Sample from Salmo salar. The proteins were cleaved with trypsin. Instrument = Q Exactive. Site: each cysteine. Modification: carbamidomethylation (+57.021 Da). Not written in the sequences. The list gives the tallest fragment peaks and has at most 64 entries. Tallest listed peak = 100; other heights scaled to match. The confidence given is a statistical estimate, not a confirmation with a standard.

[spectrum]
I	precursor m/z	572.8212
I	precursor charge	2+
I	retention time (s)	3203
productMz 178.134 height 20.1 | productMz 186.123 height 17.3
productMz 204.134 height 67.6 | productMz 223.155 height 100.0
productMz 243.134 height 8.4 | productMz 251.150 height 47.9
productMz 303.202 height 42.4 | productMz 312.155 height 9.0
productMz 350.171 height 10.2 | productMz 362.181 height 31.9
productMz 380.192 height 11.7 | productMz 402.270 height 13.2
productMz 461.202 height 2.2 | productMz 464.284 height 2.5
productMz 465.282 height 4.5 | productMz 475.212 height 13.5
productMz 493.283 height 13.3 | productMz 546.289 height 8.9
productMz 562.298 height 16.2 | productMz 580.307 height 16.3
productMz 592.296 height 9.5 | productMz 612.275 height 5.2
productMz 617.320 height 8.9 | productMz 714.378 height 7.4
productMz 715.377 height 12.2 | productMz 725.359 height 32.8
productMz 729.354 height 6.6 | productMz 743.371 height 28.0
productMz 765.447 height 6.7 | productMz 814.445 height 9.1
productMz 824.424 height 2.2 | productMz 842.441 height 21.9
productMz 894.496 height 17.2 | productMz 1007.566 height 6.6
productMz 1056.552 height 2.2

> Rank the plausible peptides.
#1 HIELSYVVGK	99%

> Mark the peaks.
  204.134 y2
  303.202 y3
  402.270 y4
  765.447 y7
  894.496 y8
  1007.566 y9
  251.150 b2
  380.192 b3
  580.307 b5
  743.371 b6
  842.441 b7
  186.123 y2-18
  362.181 b3-18
  562.298 b5-18
  725.359 b6-18
  824.424 b7-18
  223.155 a2
  715.377 a6
  814.445 a7
  243.134 int IE
  350.171 int SYV

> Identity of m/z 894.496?
The ion y8 gives the peak at m/z 894.496; it corresponds to the last 8 residues (ELSYVVGK), charge 1+.

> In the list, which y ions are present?
y2, y3, y4, y7, y8 and y9.

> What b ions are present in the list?
b2, b3, b5, b6 and b7.

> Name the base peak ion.
The peak at m/z 223.155 is a2: the first 2 residues (HI), charge 1+, minus CO.